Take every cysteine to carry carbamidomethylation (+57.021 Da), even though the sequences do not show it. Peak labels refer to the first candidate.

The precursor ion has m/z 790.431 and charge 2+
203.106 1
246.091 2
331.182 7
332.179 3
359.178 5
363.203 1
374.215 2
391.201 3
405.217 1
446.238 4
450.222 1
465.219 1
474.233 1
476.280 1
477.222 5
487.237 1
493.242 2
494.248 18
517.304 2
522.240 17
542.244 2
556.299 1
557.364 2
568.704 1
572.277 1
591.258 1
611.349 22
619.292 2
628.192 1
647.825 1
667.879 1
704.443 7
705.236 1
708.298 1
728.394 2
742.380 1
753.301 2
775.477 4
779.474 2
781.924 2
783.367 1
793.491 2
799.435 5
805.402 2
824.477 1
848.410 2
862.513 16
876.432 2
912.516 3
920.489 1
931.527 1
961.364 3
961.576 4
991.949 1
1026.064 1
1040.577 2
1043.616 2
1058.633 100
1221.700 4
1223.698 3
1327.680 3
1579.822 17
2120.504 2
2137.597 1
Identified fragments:
- b3, 246.091
- a4, 331.182
- b4, 359.178
- internal GGLY, 391.201
- a5, 494.248
- b5, 522.240
- y11++, 611.349
- b6, 619.292
- y12++, 667.879
- y6, 704.443
- y7, 775.477
- parent-NH3++, 781.924
- b8, 805.402
- y8, 862.513
- b9, 876.432
- y9, 961.576
- y10, 1058.633
- y11, 1221.700
Suggested sequence: MGGLYPVSAPYLALK 0.99
Chemical formula: C75H118N16O19S
Observed mass: 1578.847 Da
Residues the ladder does not order: M1-G3, P10-K15

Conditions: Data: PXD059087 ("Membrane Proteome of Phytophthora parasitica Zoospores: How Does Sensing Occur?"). The sample is from Phytophthora nicotianae. The sample: material: zoospore flagella membrane fraction; time: zoospore stage; medium: V8 liquid medium, then 2% water agar for 7 days, zoospores released in water; extract: membrane-enriched (Mem-PER), SDS-PAGE gel band in-gel tryptic digest. The digesting enzyme was trypsin. Spectra from timsTOF Pro.